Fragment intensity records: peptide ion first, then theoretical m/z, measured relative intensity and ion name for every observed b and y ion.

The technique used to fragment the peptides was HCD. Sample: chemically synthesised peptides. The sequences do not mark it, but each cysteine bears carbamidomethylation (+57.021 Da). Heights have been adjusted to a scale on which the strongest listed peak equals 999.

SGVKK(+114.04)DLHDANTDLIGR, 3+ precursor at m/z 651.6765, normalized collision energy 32
m/z 145.061 | rel 50 | annotation b(2)
m/z 175.119 | rel 110 | annotation y(1)
m/z 232.140 | rel 140 | annotation y(2)
m/z 244.129 | rel 80 | annotation b(3)
m/z 345.224 | rel 80 | annotation y(3)
m/z 458.309 | rel 420 | annotation y(4)
m/z 490.270 | rel 300 | annotation b(8)++
m/z 547.783 | rel 509 | annotation b(9)++
m/z 556.278 | rel 470 | annotation y(10)++
m/z 573.336 | rel 250 | annotation y(5)
m/z 583.302 | rel 240 | annotation b(10)++
m/z 612.820 | rel 390 | annotation y(11)++
m/z 614.362 | rel 90 | annotation b(5)
m/z 640.323 | rel 230 | annotation b(11)++
m/z 670.334 | rel 100 | annotation y(12)++
m/z 674.383 | rel 340 | annotation y(6)
m/z 690.847 | rel 60 | annotation b(12)++
m/z 729.389 | rel 400 | annotation b(6)
m/z 748.360 | rel 220 | annotation b(13)++
m/z 788.426 | rel 519 | annotation y(7)
m/z 791.403 | rel 490 | annotation y(13)++
m/z 804.902 | rel 80 | annotation b(14)++
m/z 842.473 | rel 150 | annotation b(7)
m/z 855.450 | rel 480 | annotation y(14)++
m/z 859.463 | rel 699 | annotation y(8)
m/z 861.444 | rel 40 | annotation b(15)++
m/z 904.984 | rel 60 | annotation y(15)++
m/z 974.490 | rel 999 | annotation y(9)
m/z 979.532 | rel 40 | annotation b(8)
m/z 1111.549 | rel 80 | annotation y(10)
m/z 1165.596 | rel 30 | annotation b(10)
m/z 1224.633 | rel 30 | annotation y(11)
m/z 1339.660 | rel 40 | annotation y(12)

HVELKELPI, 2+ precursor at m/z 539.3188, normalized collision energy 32
m/z 132.102 | rel 50 | annotation y(1)
m/z 229.155 | rel 999 | annotation y(2)
m/z 237.135 | rel 220 | annotation b(2)
m/z 240.134 | rel 40 | annotation b(4)++
m/z 342.239 | rel 40 | annotation y(3)
m/z 366.177 | rel 90 | annotation b(3)
m/z 368.703 | rel 40 | annotation b(6)++
m/z 425.245 | rel 80 | annotation b(7)++
m/z 473.771 | rel 70 | annotation b(8)++
m/z 479.261 | rel 110 | annotation b(4)
m/z 607.356 | rel 50 | annotation b(5)
m/z 736.399 | rel 150 | annotation b(6)
m/z 841.503 | rel 30 | annotation y(7)
m/z 849.483 | rel 270 | annotation b(7)

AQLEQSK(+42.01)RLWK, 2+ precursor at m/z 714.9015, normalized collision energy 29
m/z 147.113 | rel 270 | annotation y(1)
m/z 200.103 | rel 999 | annotation b(2)
m/z 313.187 | rel 280 | annotation b(3)
m/z 333.192 | rel 290 | annotation y(2)
m/z 442.230 | rel 110 | annotation b(4)
m/z 446.276 | rel 80 | annotation y(3)
m/z 492.267 | rel 230 | annotation b(8)++
m/z 494.290 | rel 50 | annotation y(7)++
m/z 548.809 | rel 130 | annotation b(9)++
m/z 558.812 | rel 190 | annotation y(8)++
m/z 570.288 | rel 40 | annotation b(5)
m/z 602.377 | rel 150 | annotation y(4)
m/z 615.354 | rel 659 | annotation y(9)++
m/z 641.849 | rel 120 | annotation b(10)++
m/z 679.383 | rel 190 | annotation y(10)++
m/z 772.483 | rel 110 | annotation y(5)
m/z 859.515 | rel 380 | annotation y(6)
m/z 983.527 | rel 150 | annotation b(8)
m/z 987.573 | rel 500 | annotation y(7)
m/z 1096.611 | rel 380 | annotation b(9)
m/z 1116.616 | rel 609 | annotation y(8)
m/z 1229.700 | rel 599 | annotation y(9)
m/z 1282.690 | rel 270 | annotation b(10)

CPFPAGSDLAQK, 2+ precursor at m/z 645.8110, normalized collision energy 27
m/z 147.113 | rel 50 | annotation y(1)
m/z 258.091 | rel 140 | annotation b(2)
m/z 275.171 | rel 40 | annotation y(2)
m/z 346.208 | rel 20 | annotation y(3)
m/z 405.159 | rel 749 | annotation b(3)
m/z 443.735 | rel 280 | annotation y(9)++
m/z 459.293 | rel 100 | annotation y(4)
m/z 502.212 | rel 10 | annotation b(4)
m/z 517.269 | rel 350 | annotation y(10)++
m/z 565.796 | rel 70 | annotation y(11)++
m/z 573.249 | rel 10 | annotation b(5)
m/z 661.352 | rel 10 | annotation y(6)
m/z 718.373 | rel 110 | annotation y(7)
m/z 789.410 | rel 130 | annotation y(8)
m/z 832.329 | rel 80 | annotation b(8)
m/z 886.463 | rel 999 | annotation y(9)
m/z 945.413 | rel 20 | annotation b(9)
m/z 1016.451 | rel 50 | annotation b(10)
m/z 1033.531 | rel 230 | annotation y(10)
m/z 1144.509 | rel 20 | annotation b(11)

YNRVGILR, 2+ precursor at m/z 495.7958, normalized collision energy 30
m/z 175.119 | rel 999 | annotation y(1)
m/z 278.114 | rel 140 | annotation b(2)
m/z 288.203 | rel 90 | annotation y(2)
m/z 352.198 | rel 30 | annotation b(6)++
m/z 357.243 | rel 130 | annotation y(6)++
m/z 401.287 | rel 40 | annotation y(3)
m/z 414.264 | rel 110 | annotation y(7)++
m/z 434.215 | rel 220 | annotation b(3)
m/z 458.309 | rel 470 | annotation y(4)
m/z 533.283 | rel 40 | annotation b(4)
m/z 557.377 | rel 480 | annotation y(5)
m/z 590.305 | rel 80 | annotation b(5)
m/z 703.389 | rel 430 | annotation b(6)
m/z 816.473 | rel 500 | annotation b(7)

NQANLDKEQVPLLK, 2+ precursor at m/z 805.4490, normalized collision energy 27
m/z 147.113 | rel 130 | annotation y(1)
m/z 243.109 | rel 350 | annotation b(2)
m/z 260.197 | rel 210 | annotation y(2)
m/z 314.146 | rel 170 | annotation b(3)
m/z 373.281 | rel 40 | annotation y(3)
m/z 428.189 | rel 120 | annotation b(4)
m/z 470.334 | rel 999 | annotation y(4)
m/z 521.252 | rel 30 | annotation b(9)++
m/z 541.273 | rel 130 | annotation b(5)
m/z 569.402 | rel 90 | annotation y(5)
m/z 570.786 | rel 70 | annotation b(10)++
m/z 591.858 | rel 10 | annotation y(10)++
m/z 619.312 | rel 90 | annotation b(11)++
m/z 648.880 | rel 90 | annotation y(11)++
m/z 656.300 | rel 90 | annotation b(6)
m/z 675.854 | rel 70 | annotation b(12)++
m/z 684.398 | rel 270 | annotation y(12)++
m/z 697.461 | rel 50 | annotation y(6)
m/z 732.396 | rel 70 | annotation b(13)++
m/z 748.428 | rel 80 | annotation y(13)++
m/z 784.395 | rel 30 | annotation b(7)
m/z 826.503 | rel 120 | annotation y(7)
m/z 913.437 | rel 60 | annotation b(8)
m/z 954.598 | rel 140 | annotation y(8)
m/z 1041.496 | rel 100 | annotation b(9)
m/z 1069.625 | rel 200 | annotation y(9)
m/z 1140.564 | rel 529 | annotation b(10)
m/z 1182.709 | rel 90 | annotation y(10)
m/z 1296.752 | rel 170 | annotation y(11)
m/z 1350.701 | rel 120 | annotation b(12)
m/z 1367.789 | rel 160 | annotation y(12)
m/z 1463.785 | rel 60 | annotation b(13)

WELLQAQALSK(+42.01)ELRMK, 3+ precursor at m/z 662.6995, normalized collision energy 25
m/z 316.129 | rel 240 | annotation b(2)
m/z 429.213 | rel 70 | annotation b(3)
m/z 542.297 | rel 20 | annotation b(4)
m/z 623.353 | rel 20 | annotation y(10)++
m/z 658.871 | rel 130 | annotation y(11)++
m/z 722.901 | rel 300 | annotation y(12)++
m/z 779.443 | rel 400 | annotation y(13)++
m/z 835.985 | rel 999 | annotation y(14)++
m/z 846.487 | rel 10 | annotation y(6)
m/z 900.506 | rel 320 | annotation y(15)++
m/z 933.519 | rel 30 | annotation y(7)
m/z 1117.640 | rel 10 | annotation y(9)

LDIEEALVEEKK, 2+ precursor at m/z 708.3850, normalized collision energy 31
m/z 147.113 | rel 170 | annotation y(1)
m/z 229.118 | rel 969 | annotation b(2)
m/z 275.208 | rel 400 | annotation y(2)
m/z 342.202 | rel 380 | annotation b(3)
m/z 404.250 | rel 270 | annotation y(3)
m/z 408.745 | rel 10 | annotation y(7)++
m/z 471.245 | rel 250 | annotation b(4)
m/z 473.266 | rel 60 | annotation y(8)++
m/z 533.293 | rel 529 | annotation y(4)
m/z 537.787 | rel 160 | annotation y(9)++
m/z 594.330 | rel 709 | annotation y(10)++
m/z 600.288 | rel 110 | annotation b(5)
m/z 632.361 | rel 589 | annotation y(5)
m/z 651.843 | rel 350 | annotation y(11)++
m/z 671.325 | rel 350 | annotation b(6)
m/z 745.445 | rel 549 | annotation y(6)
m/z 784.409 | rel 100 | annotation b(7)
m/z 816.483 | rel 819 | annotation y(7)
m/z 883.477 | rel 40 | annotation b(8)
m/z 945.525 | rel 959 | annotation y(8)
m/z 1012.520 | rel 20 | annotation b(9)
m/z 1074.568 | rel 999 | annotation y(9)
m/z 1187.652 | rel 310 | annotation y(10)
m/z 1302.679 | rel 190 | annotation y(11)

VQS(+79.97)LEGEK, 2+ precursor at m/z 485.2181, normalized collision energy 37
m/z 147.113 | rel 420 | annotation y(1)
m/z 228.134 | rel 220 | annotation b(2)
m/z 276.155 | rel 140 | annotation y(2)
m/z 288.155 | rel 10 | annotation y(5)++
m/z 333.177 | rel 999 | annotation y(3)
m/z 395.133 | rel 20 | annotation b(3)
m/z 435.684 | rel 30 | annotation y(7)++
m/z 462.219 | rel 519 | annotation y(4)
m/z 575.304 | rel 250 | annotation y(5)
m/z 742.302 | rel 110 | annotation y(6)